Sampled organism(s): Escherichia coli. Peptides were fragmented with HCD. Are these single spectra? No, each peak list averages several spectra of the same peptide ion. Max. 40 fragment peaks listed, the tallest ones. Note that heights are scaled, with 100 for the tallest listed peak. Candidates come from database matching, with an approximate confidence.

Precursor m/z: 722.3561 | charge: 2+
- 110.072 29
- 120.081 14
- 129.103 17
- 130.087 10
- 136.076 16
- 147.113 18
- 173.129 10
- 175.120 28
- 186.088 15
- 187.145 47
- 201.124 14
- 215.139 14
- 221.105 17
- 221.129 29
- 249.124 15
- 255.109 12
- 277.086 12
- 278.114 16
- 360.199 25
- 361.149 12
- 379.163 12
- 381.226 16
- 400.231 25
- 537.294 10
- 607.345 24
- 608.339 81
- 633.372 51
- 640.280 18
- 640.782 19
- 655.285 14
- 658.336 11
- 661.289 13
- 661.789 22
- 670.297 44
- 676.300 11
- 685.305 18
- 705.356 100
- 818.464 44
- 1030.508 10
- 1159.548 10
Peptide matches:
1. TFM[Oxidation]ETPLAHPQR (99%)
Mods: oxidation on M3
Chemical formula: C63H98N18O19S
Monoisotopic mass: 1442.6976 Da
Cleavages seen: 5 of 11
Source protein: Glutathione/L-cysteine transport system ATP-binding/permease protein CydD (cydD, P29018)
Species: Escherichia coli
Order taken from the database: T1-F2, M3-T5, P6-A8, P10-Q11
Matched peaks: 818.464: y(7), 221.129: a(2), 110.072: immonium H, 175.120: y(1), 400.231: y(3), 249.124: b(2), 120.081: immonium F, 537.294: y(4)